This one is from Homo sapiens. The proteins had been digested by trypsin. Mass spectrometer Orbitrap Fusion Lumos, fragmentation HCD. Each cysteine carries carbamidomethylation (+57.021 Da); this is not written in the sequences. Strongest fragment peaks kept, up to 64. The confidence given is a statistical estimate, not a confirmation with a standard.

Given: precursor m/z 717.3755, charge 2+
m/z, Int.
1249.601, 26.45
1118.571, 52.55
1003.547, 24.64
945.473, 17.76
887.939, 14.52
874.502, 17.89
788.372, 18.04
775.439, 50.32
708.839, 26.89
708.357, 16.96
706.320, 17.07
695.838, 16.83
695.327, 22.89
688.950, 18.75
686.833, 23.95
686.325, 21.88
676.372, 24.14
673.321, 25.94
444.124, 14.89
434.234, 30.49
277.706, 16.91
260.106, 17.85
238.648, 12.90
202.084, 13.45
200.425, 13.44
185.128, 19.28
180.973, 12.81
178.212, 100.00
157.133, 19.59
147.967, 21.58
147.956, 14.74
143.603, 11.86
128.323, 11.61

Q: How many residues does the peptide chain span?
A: The peptide has 12 residues.

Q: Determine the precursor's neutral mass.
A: 1432.736 Da, from (m/z − 1.00728) × 2.

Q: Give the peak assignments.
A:
| m/z | ion |
|---|---|
| 434.234 | y4 |
| 676.372 | y5 +K(+114.04) |
| 775.439 | y6 +V |
| 874.502 | y7 +V |
| 1003.547 | y8 +E |
| 1118.571 | y9 +D |
| 1249.601 | y10 +M |
| 185.128 | b2 +AL |
| 157.133 | a2 |
| 708.357 | precursor-H2O^2 |

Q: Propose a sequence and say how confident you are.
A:
* ALMDEVVK(+114.04)ATSR (firm)